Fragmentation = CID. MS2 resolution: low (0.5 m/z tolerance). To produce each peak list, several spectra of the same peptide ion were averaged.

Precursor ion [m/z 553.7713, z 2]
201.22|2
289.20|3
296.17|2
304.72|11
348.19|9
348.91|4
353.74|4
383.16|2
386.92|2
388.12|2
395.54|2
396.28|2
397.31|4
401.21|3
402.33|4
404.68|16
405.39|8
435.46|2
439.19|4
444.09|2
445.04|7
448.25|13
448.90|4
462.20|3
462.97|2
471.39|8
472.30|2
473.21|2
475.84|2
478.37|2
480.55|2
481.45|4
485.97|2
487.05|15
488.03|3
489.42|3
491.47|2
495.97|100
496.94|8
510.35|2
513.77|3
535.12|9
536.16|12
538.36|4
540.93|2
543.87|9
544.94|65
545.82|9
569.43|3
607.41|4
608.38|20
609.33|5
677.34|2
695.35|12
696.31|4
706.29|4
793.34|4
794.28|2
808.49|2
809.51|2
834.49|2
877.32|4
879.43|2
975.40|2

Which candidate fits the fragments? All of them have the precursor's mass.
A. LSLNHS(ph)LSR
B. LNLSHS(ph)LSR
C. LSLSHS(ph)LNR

Answer: C

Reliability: 99%
Marked peaks: 544.94 (parent-H2O(2+)) | 608.38 (y5-H3PO4) | 404.68 (y7-H3PO4(2+)) | 448.25 (y8-H3PO4(2+)) | 695.35 (y6-H3PO4) | 348.19 (y6-H3PO4(2+)) | 471.39 (y4-H3PO4) | 609.33 (y5-H3PO4 M+1) | 793.34 (y6) | 696.31 (y6-H3PO4 M+1) | 607.41 (b6-H3PO4) | 397.31 (y6(2+)) | 706.29 (y5) | 538.36 (b5) | 402.33 (y3) | 289.20 (y2) | 569.43 (y4) | 401.21 (b4) | 296.17 (b3-H2O) | 834.49 (b8-H3PO4) | 794.28 (y6 M+1) | 808.49 (y7-H3PO4) | 472.30 (y4-H3PO4 M+1)